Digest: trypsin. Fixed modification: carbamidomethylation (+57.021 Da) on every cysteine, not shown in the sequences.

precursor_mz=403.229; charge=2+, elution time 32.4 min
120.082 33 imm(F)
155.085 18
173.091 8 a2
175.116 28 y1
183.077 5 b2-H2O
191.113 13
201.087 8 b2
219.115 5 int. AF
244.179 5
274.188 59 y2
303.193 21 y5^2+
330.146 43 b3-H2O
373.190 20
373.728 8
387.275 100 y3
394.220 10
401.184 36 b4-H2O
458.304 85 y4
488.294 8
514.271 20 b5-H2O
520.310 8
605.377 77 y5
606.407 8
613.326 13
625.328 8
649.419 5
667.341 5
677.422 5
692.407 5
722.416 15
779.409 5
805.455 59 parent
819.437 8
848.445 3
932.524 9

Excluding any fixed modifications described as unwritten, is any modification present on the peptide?
None to report.

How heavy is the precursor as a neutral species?
804.443 Da, the result of (m/z minus 1.00728) times 2.

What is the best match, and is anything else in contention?
EAFALVR
How sure: 99%

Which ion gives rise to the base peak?
The ion y3 gives the peak at m/z 387.275; it corresponds to the last 3 residues (LVR), charge 1+.

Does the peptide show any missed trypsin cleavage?
Missed cleavages: none.

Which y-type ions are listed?
y1, y2, y3, y4 and y5.